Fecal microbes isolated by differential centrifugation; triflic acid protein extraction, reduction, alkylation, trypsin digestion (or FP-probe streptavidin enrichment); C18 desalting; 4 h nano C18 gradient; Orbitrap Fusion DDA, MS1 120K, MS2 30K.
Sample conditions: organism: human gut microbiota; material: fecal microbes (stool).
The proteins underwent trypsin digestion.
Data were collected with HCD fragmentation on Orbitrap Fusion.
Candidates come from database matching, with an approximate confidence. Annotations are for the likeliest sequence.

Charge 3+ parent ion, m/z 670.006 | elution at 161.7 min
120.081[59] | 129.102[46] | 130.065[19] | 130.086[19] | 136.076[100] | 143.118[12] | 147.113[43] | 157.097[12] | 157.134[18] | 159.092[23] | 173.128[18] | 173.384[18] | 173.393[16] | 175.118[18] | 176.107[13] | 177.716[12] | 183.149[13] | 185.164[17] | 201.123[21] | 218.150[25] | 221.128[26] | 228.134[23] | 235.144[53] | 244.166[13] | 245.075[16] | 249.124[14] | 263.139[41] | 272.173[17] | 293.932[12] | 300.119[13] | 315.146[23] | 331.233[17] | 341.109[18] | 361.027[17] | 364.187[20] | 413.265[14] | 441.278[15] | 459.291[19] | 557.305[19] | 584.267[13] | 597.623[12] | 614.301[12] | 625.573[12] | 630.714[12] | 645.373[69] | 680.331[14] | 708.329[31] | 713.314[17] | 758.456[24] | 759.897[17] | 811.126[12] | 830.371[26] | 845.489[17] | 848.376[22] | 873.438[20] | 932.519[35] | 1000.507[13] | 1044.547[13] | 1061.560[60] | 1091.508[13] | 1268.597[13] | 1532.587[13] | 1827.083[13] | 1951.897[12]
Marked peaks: 147.113 y1 | 218.150 y2 | 331.233 y3 | 459.291 y4 | 645.373 y5 | 758.456 y6 | 845.489 y7 | 932.519 y8 | 1061.560 y9 | 873.438 y16++ | 263.139 b2 | 364.187 b3 | 848.376 b8 | 129.102 y1-H2O | 130.086 y1-NH3 | 201.123 y2-NH3 | 830.371 b8-H2O | 235.144 a2 | 157.097 internal GV | 300.119 internal PSD | 315.146 internal WQ | 584.267 internal PSDQGV | 136.076 imm. Y | 159.092 imm. W
Leading candidate: VYTPSDQGVESSIWQLAK, firm
PTMs: none | Cleavages seen: 12 of 17 | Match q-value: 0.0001 | Neutral mass: 2006.996 Da | Order not shown by the fragments: V1-Y2, P4-G8